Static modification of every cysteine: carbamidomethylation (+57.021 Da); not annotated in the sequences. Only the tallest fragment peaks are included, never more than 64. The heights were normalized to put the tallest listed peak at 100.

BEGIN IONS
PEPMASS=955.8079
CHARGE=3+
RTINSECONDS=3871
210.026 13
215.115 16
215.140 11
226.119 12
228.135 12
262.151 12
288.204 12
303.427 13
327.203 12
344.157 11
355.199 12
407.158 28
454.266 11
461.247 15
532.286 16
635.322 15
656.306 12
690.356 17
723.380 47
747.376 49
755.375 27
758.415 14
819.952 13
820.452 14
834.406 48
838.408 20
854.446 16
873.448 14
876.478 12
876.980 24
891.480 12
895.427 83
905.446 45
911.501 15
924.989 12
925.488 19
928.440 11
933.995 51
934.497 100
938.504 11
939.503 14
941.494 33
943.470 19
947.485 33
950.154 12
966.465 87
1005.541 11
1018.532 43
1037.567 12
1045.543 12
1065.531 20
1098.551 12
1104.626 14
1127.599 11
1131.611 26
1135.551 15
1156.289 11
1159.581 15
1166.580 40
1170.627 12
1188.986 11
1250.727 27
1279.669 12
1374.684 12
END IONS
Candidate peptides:
* YMGGLLSAENVENADAVIIASGSAAAQSR	0.90
Modifications: none; Molecular formula: C120H197N35O44S; Error: +1.5 ppm; Share of listed intensity explained: 22%; Bond coverage: 11 of 28; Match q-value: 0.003; Protein match: 2-oxoglutarate:ferredoxin oxidoredutase alpha subunit (forA, A0A0S4KPW9); Location: 295-323; Measured neutral mass: 2864.402 Da; Stretches of unproven order: Y1-L6, S7-V11, E12-V17, S23-A24, A26-Q27, S28-R29
Assigned peaks: {"int. GGL": 228.135, "y2": 262.151, "y4": 461.247, "y5": 532.286, "b6": 635.322, "y7": 690.356, "y8": 747.376, "y9": 834.406, "y10": 905.446, "y11": 1018.532, "y12": 1131.611, "b11": 1135.551}

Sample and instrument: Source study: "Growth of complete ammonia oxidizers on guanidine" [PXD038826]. Species: Candidatus Nitrospira inopinata. Proteins were subjected to digestion with trypsin. Fragment spectra were generated by HCD and measured on Q Exactive HF.